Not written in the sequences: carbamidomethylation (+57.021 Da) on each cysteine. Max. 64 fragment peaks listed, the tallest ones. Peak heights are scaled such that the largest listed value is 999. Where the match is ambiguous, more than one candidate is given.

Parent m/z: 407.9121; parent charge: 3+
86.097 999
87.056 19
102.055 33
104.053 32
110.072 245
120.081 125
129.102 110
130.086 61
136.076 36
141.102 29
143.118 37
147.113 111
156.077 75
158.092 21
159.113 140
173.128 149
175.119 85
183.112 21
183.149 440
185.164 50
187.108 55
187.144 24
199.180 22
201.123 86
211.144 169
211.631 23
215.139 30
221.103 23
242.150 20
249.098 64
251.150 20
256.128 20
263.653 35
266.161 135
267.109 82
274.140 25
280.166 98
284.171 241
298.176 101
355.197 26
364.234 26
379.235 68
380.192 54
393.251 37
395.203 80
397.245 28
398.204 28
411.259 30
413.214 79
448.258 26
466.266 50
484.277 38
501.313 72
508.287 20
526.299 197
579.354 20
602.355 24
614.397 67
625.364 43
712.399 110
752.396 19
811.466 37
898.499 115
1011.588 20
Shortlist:
* LPISVSVLEHK - 99%
Formula: C56H96N14O16; Theoretical neutral mass: 1220.7129 Da; Matched intensity: 80%; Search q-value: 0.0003; Measured neutral mass: 1220.714 Da
Fragment ions: imm L/I 86.097 | imm E 102.055 | imm H 110.072 | y1-H2O 129.102 | y1-NH3 130.086 | y1 147.113 | int(SV-CO) 159.113 | int(IS-CO) 173.128 | int(IS-H2O) 183.112 | a2 183.149 | int(SV) 187.108 | int(IS) 201.123 | b2 211.144 | int(EH-H2O) 249.098 | int(SVS-H2O) 256.128 | y4++ 263.653 | y2-H2O 266.161 | int(EH) 267.109 | int(SVS) 274.140 | int(PIS-H2O) 280.166 | y2 284.171 | int(PIS) 298.176 | int(LEH) 380.192 | b4-H2O 393.251 | y3-H2O 395.203 | int(PISV) 397.245 | b4 411.259 | y3 413.214 | int(PISVS) 484.277 | y4-H2O 508.287 | y4 526.299 | b6-H2O 579.354 | y5 625.364 | y6 712.399 | y7 811.466 | y8 898.499 | y9 1011.588

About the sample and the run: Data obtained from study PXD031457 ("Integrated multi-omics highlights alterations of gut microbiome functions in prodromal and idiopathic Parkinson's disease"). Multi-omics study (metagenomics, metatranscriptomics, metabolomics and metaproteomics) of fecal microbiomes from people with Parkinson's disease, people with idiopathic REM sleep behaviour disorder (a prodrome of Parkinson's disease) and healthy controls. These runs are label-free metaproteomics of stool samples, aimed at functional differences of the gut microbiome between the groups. The peptides come from proteins digested with trypsin. Instrument used: Q Exactive HF.